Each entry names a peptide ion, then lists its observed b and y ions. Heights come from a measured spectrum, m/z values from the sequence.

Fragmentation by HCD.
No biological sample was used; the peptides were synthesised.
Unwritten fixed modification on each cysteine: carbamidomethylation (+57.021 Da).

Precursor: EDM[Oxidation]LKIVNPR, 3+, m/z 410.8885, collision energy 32
136.59 7 y(2)²⁺
175.12 46 y(1)
243.15 1 y(4)²⁺
245.08 2 b(2)
272.17 100 y(2)
363.73 13 y(6)²⁺
386.21 88 y(3)
392.11 5 b(3)
420.28 4 y(7)²⁺
485.28 83 y(4)
493.79 7 y(8)²⁺
598.37 50 y(5)
726.46 10 y(6)
746.38 1 b(6)
839.55 4 y(7)

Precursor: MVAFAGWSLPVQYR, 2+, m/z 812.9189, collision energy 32
175.12 10 y(1)
231.12 46 b(2)
302.15 51 b(3)
338.18 6 y(2)
449.22 9 b(4)
466.24 6 y(3)
520.26 3 b(5)
565.31 2 y(4)
577.28 2 b(6)
662.36 76 y(5)
763.36 2 b(7)
775.45 26 y(6)
850.39 2 b(8)
862.48 75 y(7)
963.48 2 b(9)
1048.56 32 y(8)
1105.58 100 y(9)
1159.60 1 b(11)
1176.62 60 y(10)
1323.68 21 y(11)
1394.72 21 y(12)

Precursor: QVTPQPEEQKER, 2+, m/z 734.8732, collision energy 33
175.12 10 y(1)
228.13 22 b(2)
329.18 22 b(3)
458.23 6 y(7)²⁺
560.32 7 y(4)
570.79 30 y(9)²⁺
621.31 26 y(10)²⁺
689.36 9 y(5)
915.45 100 y(7)
1043.51 6 y(8)
1140.56 94 y(9)
1241.61 27 y(10)

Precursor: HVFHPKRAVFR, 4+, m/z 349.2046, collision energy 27
175.12 6 y(1)
237.13 8 b(2)
261.13 8 b(4)²⁺
291.85 46 y(7)³⁺
322.19 4 y(2)
324.70 4 y(5)²⁺
337.54 3 y(8)³⁺
384.20 17 b(3)
386.56 4 y(9)³⁺
388.75 21 y(6)²⁺
419.58 4 y(10)³⁺
421.26 2 y(3)
437.27 100 y(7)²⁺
492.29 3 y(4)
505.80 8 y(8)²⁺
521.26 3 b(4)
579.34 3 y(9)²⁺

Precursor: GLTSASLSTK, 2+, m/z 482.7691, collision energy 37
147.11 37 y(1)
171.11 77 b(2)
248.16 46 y(2)
272.16 20 b(3)
335.19 100 y(3)
359.19 9 b(4)
448.28 31 y(4)
535.31 72 y(5)
606.35 88 y(6)
693.38 96 y(7)
794.43 78 y(8)

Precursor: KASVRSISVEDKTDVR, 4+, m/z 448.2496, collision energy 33
175.12 15 y(1)
200.14 1 b(2)
245.63 3 y(4)²⁺
274.19 100 y(2)
309.68 8 y(5)²⁺
310.19 3 b(9)³⁺
367.20 10 y(6)²⁺
389.21 14 y(3)
415.25 4 b(8)²⁺
431.72 2 y(7)²⁺
464.78 3 b(9)²⁺
490.26 25 y(4)
506.27 1 b(14)³⁺
524.77 1 y(9)²⁺
529.30 2 b(10)²⁺
530.95 6 y(14)³⁺
554.63 16 y(15)³⁺
586.82 3 b(11)²⁺
618.36 4 y(5)
701.39 4 b(13)²⁺
733.38 4 y(6)
862.43 3 y(7)

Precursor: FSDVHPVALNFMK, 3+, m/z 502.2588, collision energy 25
147.11 2 y(1)
235.11 8 b(2)
278.15 2 y(2)
293.63 1 b(5)²⁺
391.70 1 b(7)²⁺
425.22 1 y(3)
460.26 12 y(8)²⁺
528.79 10 y(9)²⁺
578.32 9 y(10)²⁺
586.26 3 b(5)
635.83 38 y(11)²⁺
652.35 2 y(5)
679.35 100 y(12)²⁺
723.39 8 y(6)
822.45 2 y(7)
919.51 29 y(8)
1080.55 3 b(10)

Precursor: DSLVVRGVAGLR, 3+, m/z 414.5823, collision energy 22
175.12 3 y(1)
203.07 11 b(2)
288.20 3 y(2)
316.15 6 b(3)
345.22 2 y(3)
364.73 4 y(7)²⁺
414.26 92 y(8)²⁺
415.22 12 b(4)
416.26 7 y(4)
463.80 100 y(9)²⁺
520.34 69 y(10)²⁺
563.86 5 y(11)²⁺
572.35 2 y(6)

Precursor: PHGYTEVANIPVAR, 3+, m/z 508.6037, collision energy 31
175.12 5 y(1)
221.64 14 y(4)²⁺
235.12 3 b(2)
246.16 3 y(2)
343.15 3 b(6)²⁺
345.22 6 y(3)
392.68 4 b(7)²⁺
428.20 3 b(8)²⁺
442.28 100 y(4)
455.20 2 b(4)
485.22 3 b(9)²⁺
555.36 6 y(5)
556.25 2 b(5)
669.40 15 y(6)
685.29 21 b(6)
740.44 8 y(7)
784.36 13 b(7)
855.40 10 b(8)
969.44 18 b(9)
1082.53 1 b(10)

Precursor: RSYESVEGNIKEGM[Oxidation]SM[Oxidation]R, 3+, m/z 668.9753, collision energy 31
175.12 11 y(1)
322.15 2 y(2)
361.68 2 b(6)²⁺
371.65 2 y(6)²⁺
409.19 6 y(3)
426.20 10 b(7)²⁺
435.69 35 y(7)²⁺
454.71 7 b(8)²⁺
492.24 17 y(8)²⁺
511.73 8 b(9)²⁺
536.25 18 b(4)
556.22 2 y(4)
568.27 11 b(10)²⁺
577.77 26 y(10)²⁺
613.24 34 y(5)
623.28 23 b(5)
696.84 40 b(12)²⁺
722.35 51 b(6)
725.35 7 b(13)²⁺
742.29 64 y(6)
851.39 58 b(7)
870.38 53 y(7)
908.41 35 b(8)
924.91 7 y(16)²⁺
983.46 3 y(8)
1022.45 100 b(9)
1135.54 56 b(10)
1154.53 2 y(10)

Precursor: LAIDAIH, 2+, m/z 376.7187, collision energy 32
156.08 100 y(1)
185.13 18 b(2)
269.16 15 y(2)
340.20 9 y(3)
413.24 1 b(4)
455.22 17 y(4)
484.28 2 b(5)
568.31 11 y(5)
639.35 8 y(6)